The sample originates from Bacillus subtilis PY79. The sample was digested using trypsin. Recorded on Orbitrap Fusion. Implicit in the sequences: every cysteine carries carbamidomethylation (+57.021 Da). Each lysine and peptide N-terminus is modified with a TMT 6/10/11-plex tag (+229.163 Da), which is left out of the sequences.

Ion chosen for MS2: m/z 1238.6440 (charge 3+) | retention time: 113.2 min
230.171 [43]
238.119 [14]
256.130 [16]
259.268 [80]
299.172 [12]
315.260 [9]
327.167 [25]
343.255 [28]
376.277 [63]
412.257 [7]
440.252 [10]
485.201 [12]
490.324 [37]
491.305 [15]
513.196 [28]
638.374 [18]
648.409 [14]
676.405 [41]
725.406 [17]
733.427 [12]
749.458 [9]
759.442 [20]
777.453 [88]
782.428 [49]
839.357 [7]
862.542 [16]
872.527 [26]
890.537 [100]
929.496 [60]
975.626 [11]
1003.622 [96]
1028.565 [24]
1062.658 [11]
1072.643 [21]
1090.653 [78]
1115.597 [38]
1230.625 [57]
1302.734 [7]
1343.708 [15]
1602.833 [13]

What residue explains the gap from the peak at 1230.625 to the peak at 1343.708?
Subtraction gives 113.083, which matches the residue mass of leucine or isoleucine (L/I) (113.084).

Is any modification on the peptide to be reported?
Affirmative: deamidation on N9 and deamidation on N23.

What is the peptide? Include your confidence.
LFWTLLSPN[Deamidated]GGGEPTGALAEEIN[Deamidated]SVFGSFDK
How sure: 0.95

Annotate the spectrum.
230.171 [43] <tag ion>
238.119 [14] <int(PTG-H2O)>
256.130 [16] <int(PTG)>
259.268 [80] <?>
299.172 [12] <?>
315.260 [9] <a1+>
327.167 [25] <int(PTGA)>
343.255 [28] <b1+>
376.277 [63] <y1+>
412.257 [7] <?>
440.252 [10] <int(PTGAL)>
485.201 [12] <?>
490.324 [37] <b2+>
491.305 [15] <y2+>
513.196 [28] <int(PN[Deamidated]GGGE)>
638.374 [18] <y3+>
648.409 [14] <a3+>
676.405 [41] <b3+>
725.406 [17] <y4+>
733.427 [12] <?>
749.458 [9] <a4+>
759.442 [20] <b4-H2O+>
777.453 [88] <b4+>
782.428 [49] <y5+>
839.357 [7] <?>
862.542 [16] <a5+>
872.527 [26] <b5-H2O+>
890.537 [100] <b5+>
929.496 [60] <y6+>
975.626 [11] <a6+>
1003.622 [96] <b6+>
1028.565 [24] <y7+>
1062.658 [11] <a7+>
1072.643 [21] <b7-H2O+>
1090.653 [78] <b7+>
1115.597 [38] <y8+>
1230.625 [57] <y9+>
1302.734 [7] <b9+>
1343.708 [15] <y10+>
1602.833 [13] <b13+>